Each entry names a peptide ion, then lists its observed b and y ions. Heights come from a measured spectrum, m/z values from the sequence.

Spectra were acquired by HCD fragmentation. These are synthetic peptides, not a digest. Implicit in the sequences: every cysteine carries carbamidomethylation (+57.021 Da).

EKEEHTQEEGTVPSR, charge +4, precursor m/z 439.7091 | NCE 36
(175.119, 27) (y1); (180.106, 22) (y3++); (258.145, 2) (b2); (262.151, 21) (y2); (359.204, 100) (y3); (387.187, 2) (b3); (441.701, 2) (b7++); (458.272, 4) (y4)
(506.223, 3) (b8++); (516.230, 1) (b4); (599.255, 2) (b10++); (649.778, 1) (b11++); (653.289, 3) (b5); (882.395, 3) (b7); (1011.438, 2) (b8); (1197.502, 1) (b10)

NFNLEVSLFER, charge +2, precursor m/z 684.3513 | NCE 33
(175.119, 18) (y1); (262.119, 81) (b2); (304.162, 7) (y2); (376.162, 42) (b3); (451.230, 15) (y3); (489.246, 12) (b4); (564.314, 12) (y4); (618.288, 4) (b5)
(651.346, 68) (y5); (717.357, 1) (b6); (750.414, 83) (y6); (879.457, 100) (y7); (992.541, 61) (y8); (1106.584, 84) (y9); (1253.652, 1) (y10)

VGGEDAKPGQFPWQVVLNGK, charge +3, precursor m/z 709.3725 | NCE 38
(147.113, 27) (y1); (157.097, 66) (b2); (204.134, 61) (y2); (214.119, 35) (b3); (318.177, 100) (y3); (343.161, 13) (b4); (431.261, 85) (y4); (458.188, 11) (b5)
(520.798, 22) (y9++); (529.225, 9) (b6); (530.330, 83) (y5); (594.332, 10) (y10++); (629.398, 66) (y6); (657.320, 13) (b7); (735.399, 8) (y13++); (754.373, 9) (b8)
(757.457, 39) (y7); (799.446, 8) (y14++); (939.453, 17) (b10); (943.536, 29) (y8); (1014.021, 3) (y19++); (1040.589, 58) (y9); (1086.521, 18) (b11); (1187.657, 10) (y10)
(1372.737, 5) (y12); (1469.790, 27) (y13); (1497.712, 5) (b14)

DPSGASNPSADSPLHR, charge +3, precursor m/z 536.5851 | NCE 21
(175.119, 3) (y1); (213.087, 30) (b2); (261.661, 5) (y4++); (300.119, 22) (b3); (305.177, 13) (y5++); (312.178, 2) (y2); (357.140, 5) (b4); (362.690, 5) (y6++)
(398.209, 2) (y7++); (425.262, 1) (y3); (428.178, 15) (b5); (441.725, 1) (y8++); (490.251, 33) (y9++); (515.210, 3) (b6); (522.315, 15) (y4); (547.273, 21) (y10++)
(590.789, 46) (y11++); (609.347, 10) (y5); (626.307, 28) (y12++); (629.253, 13) (b7); (654.818, 81) (y13++); (698.334, 100) (y14++); (717.318, 3) (b15++); (724.374, 17) (y6)
(746.861, 2) (y15++); (795.411, 14) (y7); (813.337, 2) (b9); (882.443, 3) (y8); (884.374, 2) (b10); (979.496, 5) (y9); (999.401, 3) (b11); (1086.433, 1) (b12)

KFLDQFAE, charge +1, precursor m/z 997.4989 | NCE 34
(148.060, 12) (y1); (219.098, 15) (y2); (276.171, 27) (b2); (366.166, 15) (y3); (389.255, 74) (b3); (494.225, 8) (y4); (504.282, 100) (b4); (632.340, 41) (b5)
(779.409, 50) (b6); (850.446, 31) (b7); (869.404, 5) (y7)

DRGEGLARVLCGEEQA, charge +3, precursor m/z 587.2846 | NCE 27
(218.114, 7) (y2); (347.156, 1) (y3); (428.225, 4) (b8++); (477.759, 5) (b9++); (534.301, 35) (b10++); (614.317, 44) (b11++); (642.828, 25) (b12++); (699.342, 1) (b7)
(707.349, 100) (b13++); (771.870, 77) (b14++); (835.899, 16) (b15++)

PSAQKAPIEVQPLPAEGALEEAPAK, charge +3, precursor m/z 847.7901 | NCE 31
(147.113, 6) (y1); (185.092, 7) (b2); (256.129, 4) (b3); (315.203, 18) (y3); (384.188, 11) (b4); (386.240, 11) (y4); (397.232, 4) (b8++); (461.753, 16) (b9++)
(511.287, 17) (b10++); (512.283, 7) (b5); (515.282, 5) (y5); (575.317, 29) (b11++); (583.320, 18) (b6); (591.804, 46) (y12++); (623.843, 16) (b12++); (644.325, 7) (y6)
(680.385, 4) (b13++); (757.409, 10) (y7); (793.457, 11) (b8); (885.468, 21) (y9); (922.499, 18) (b9); (1014.510, 13) (y10); (1021.568, 15) (b10); (1085.547, 9) (y11)
(1149.626, 26) (b11); (1182.600, 100) (y12); (1359.763, 5) (b13); (1392.737, 41) (y14)

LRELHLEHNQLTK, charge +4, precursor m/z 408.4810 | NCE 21
(147.113, 20) (y1); (245.155, 2) (y4++); (248.160, 21) (y2); (270.192, 2) (b2); (302.177, 24) (y5++); (325.193, 37) (b5++); (328.182, 1) (y8+++); (343.526, 34) (b8+++)
(361.245, 38) (y3); (370.706, 12) (y6++); (373.868, 15) (y9+++); (381.540, 35) (b9+++); (381.735, 7) (b6++); (399.235, 42) (b3); (411.563, 87) (y10+++); (424.227, 100) (b10+++)
(435.227, 9) (y7++); (446.256, 14) (b7++); (461.921, 17) (b11+++); (489.303, 16) (y4); (491.769, 54) (y8++); (495.604, 26) (b12+++); (506.611, 1) (y12+++); (512.319, 14) (b4)
(514.785, 51) (b8++); (560.299, 12) (y9++); (571.807, 21) (b9++); (603.346, 16) (y5); (635.836, 29) (b10++); (649.378, 6) (b5); (692.378, 7) (b11++); (740.405, 2) (y6)
(762.462, 2) (b6); (891.505, 9) (b7)

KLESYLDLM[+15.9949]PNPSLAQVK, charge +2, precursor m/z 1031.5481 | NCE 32
(147.113, 11) (y1); (242.186, 8) (b2); (246.181, 17) (y2); (371.229, 20) (b3); (374.240, 15) (y3); (445.277, 33) (y4); (458.261, 8) (b4); (555.281, 1) (b9++)
(558.361, 13) (y5); (621.324, 19) (b5); (645.393, 4) (y6); (660.829, 3) (b11++); (709.355, 5) (b12++); (734.408, 26) (b6); (742.446, 57) (y7); (752.871, 2) (b13++)
(809.413, 1) (b14++); (844.932, 2) (b15++); (849.435, 33) (b7); (856.489, 5) (y8); (908.961, 2) (b16++); (953.541, 100) (y9); (958.495, 1) (b17++); (962.519, 24) (b8)
(967.501, 1) (y17++); (1100.577, 19) (y10); (1109.555, 28) (b9); (1213.661, 14) (y11); (1320.650, 13) (b11); (1328.688, 17) (y12); (1441.772, 12) (y13); (1604.835, 3) (y14)
(1617.819, 2) (b14); (1688.856, 3) (b15); (1691.867, 4) (y15); (1820.910, 1) (y16)

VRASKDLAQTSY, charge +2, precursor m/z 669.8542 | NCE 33
(182.081, 44) (y1); (256.177, 15) (b2); (269.113, 58) (y2); (327.214, 4) (b3); (329.188, 7) (b6++); (370.161, 21) (y3); (385.730, 12) (b7++); (414.246, 14) (b4)
(421.248, 12) (b8++); (485.277, 32) (b9++); (498.219, 7) (y4); (535.801, 28) (b10++); (542.341, 21) (b5); (569.257, 1) (y5); (579.317, 25) (b11++); (657.368, 100) (b6)
(770.452, 42) (b7); (841.489, 82) (b8); (969.548, 73) (b9); (1070.595, 7) (b10); (1083.532, 2) (y10)

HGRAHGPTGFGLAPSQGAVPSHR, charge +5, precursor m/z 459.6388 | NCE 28
(175.119, 6) (y1); (248.635, 19) (y4++); (308.657, 2) (b6++); (312.178, 2) (y2); (345.849, 8) (y10+++); (359.178, 4) (b11+++); (362.198, 1) (y7++); (399.210, 9) (y3)
(407.707, 3) (b8++); (422.226, 2) (b4); (426.228, 3) (y8++); (426.230, 3) (y13+++); (436.218, 16) (b9++); (469.744, 6) (y9++); (494.260, 1) (y15+++); (496.263, 59) (y4)
(509.752, 11) (b10++); (518.270, 43) (y10++); (538.263, 100) (b11++); (553.789, 8) (y11++); (559.285, 3) (b5); (560.294, 3) (y17+++); (594.805, 43) (b12++); (610.331, 2) (y12++)
(630.323, 26) (b13++); (666.368, 3) (y6); (723.390, 11) (y7); (851.448, 4) (y8); (938.480, 6) (y9)

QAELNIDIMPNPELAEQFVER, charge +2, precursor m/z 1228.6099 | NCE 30
(200.103, 9) (b2); (329.146, 19) (b3); (403.230, 5) (y3); (556.273, 9) (b5); (784.384, 9) (b7); (878.437, 8) (y7); (991.521, 7) (y8); (1217.616, 24) (y10)
(1428.712, 100) (y12); (1559.752, 31) (y13)

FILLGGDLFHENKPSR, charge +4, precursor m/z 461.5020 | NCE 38
(175.119, 34) (y1); (180.106, 4) (y3++); (201.119, 10) (y5+++); (261.160, 58) (b2); (359.204, 73) (y3); (374.244, 8) (b3); (433.886, 6) (y11+++); (434.225, 81) (y7++)
(487.299, 18) (y4); (507.759, 40) (y8++); (564.301, 38) (y9++); (601.342, 51) (y5); (621.815, 7) (y10++); (650.326, 17) (y11++); (678.836, 100) (y12++); (730.384, 80) (y6)
(735.378, 27) (y13++); (867.443, 85) (y7); (1014.512, 29) (y8)